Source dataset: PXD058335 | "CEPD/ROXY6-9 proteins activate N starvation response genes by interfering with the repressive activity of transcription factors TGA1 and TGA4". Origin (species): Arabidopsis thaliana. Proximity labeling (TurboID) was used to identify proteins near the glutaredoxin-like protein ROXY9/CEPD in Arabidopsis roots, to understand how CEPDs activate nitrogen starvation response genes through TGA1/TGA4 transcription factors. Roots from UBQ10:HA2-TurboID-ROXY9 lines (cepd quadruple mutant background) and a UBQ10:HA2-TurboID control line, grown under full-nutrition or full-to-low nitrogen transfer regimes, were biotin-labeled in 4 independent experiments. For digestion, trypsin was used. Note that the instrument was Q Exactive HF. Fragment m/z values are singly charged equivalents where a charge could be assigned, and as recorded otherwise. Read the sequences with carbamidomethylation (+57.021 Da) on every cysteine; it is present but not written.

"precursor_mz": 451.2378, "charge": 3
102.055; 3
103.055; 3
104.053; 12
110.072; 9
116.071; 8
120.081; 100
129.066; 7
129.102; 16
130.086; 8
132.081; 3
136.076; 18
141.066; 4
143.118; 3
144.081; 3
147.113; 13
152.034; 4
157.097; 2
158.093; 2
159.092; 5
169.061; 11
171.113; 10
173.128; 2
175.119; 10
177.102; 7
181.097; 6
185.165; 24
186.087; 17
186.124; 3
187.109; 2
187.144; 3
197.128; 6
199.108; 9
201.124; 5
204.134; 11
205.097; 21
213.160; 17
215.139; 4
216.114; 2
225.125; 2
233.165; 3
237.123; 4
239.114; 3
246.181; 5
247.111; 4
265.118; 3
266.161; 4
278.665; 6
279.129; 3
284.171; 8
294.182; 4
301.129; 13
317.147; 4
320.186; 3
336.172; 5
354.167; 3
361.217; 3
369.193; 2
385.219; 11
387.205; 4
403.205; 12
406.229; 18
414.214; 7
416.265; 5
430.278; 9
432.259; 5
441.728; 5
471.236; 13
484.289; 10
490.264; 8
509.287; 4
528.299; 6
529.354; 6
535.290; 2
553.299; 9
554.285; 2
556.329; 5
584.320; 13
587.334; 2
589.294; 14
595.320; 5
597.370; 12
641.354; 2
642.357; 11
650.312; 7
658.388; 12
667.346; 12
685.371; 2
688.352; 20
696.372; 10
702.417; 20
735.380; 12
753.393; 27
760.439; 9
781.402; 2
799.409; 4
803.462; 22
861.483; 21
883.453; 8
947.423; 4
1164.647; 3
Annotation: 147.113 y1 +K, 204.134 y2 +G, 406.229 y4 +TT, 553.299 y5 +F, 667.346 y6 +N, 301.129 b2 +YH, 414.214 b3 +L, 471.236 b4 +G, 584.320 b5 +L, 685.371 b6 +T, 799.409 b7 +N, 129.102 y1-H2O, 130.086 y1-NH3, 186.124 y2-H2O, 187.109 y2-NH3, 535.290 y5-H2O, 650.312 y6-NH3, 781.402 b7-H2O, 556.329 a5, 110.072 immonium H, 120.081 immonium F, 136.076 immonium Y
Candidate: YHLGLTNFTTGK
How sure: confident
PTMs: none | Calculated mass: 1350.6932 Da | Mass error: -1.2 ppm | Bond coverage: 9 of 11 | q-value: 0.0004 | Observed mass: 1350.692 Da | Order not fixed by the main ion series: Y1-H2